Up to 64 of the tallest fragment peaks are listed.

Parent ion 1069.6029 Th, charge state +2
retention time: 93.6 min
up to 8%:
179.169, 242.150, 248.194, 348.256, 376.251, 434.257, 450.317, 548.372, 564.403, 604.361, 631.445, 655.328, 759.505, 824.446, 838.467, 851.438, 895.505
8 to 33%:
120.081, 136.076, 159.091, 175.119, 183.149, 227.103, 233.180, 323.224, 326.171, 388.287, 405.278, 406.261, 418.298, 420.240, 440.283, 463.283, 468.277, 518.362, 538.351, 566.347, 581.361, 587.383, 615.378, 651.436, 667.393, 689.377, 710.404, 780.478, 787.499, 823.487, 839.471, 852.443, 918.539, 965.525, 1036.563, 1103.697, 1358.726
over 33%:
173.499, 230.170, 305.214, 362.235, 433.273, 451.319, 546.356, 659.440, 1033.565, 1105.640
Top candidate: (+304.21)-GALLQMDPIDLTDK(+304.21) (99%)
Modifications: a TMTpro tag on the N-terminus and a TMTpro tag on K14
Chemical formula: C82[13C]14H162N18[15N]4O29S
Monoisotopic mass: 2137.1950 Da
Matched intensity: 49%
Bond coverage: 12 of 13
Observed mass: 2137.191 Da
Order taken from the database: P8-I9
Fragment ions: 451.319: y1 | 566.347: y2 | 667.393: y3 | 780.478: y4 | 895.505: y5 | 1105.640: y7 | 362.235: b1 | 433.273: b2 | 546.356: b3 | 659.440: b4 | 787.499: b5 | 918.539: b6 | 1033.565: b7 | 1358.726: b10 | 405.278: a2 | 518.362: a3 | 631.445: a4 | 759.505: a5 | 242.150: internal LQ | 326.171: internal DPI | 655.328: internal PIDLTD | 305.214: tag ion

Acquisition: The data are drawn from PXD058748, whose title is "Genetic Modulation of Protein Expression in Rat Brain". Species: Rattus norvegicus. Sample conditions: material: whole brain. Peptides were produced with trypsin as the protease. The peptide ions were fragmented by HCD; the mass spectrometer was Orbitrap Fusion.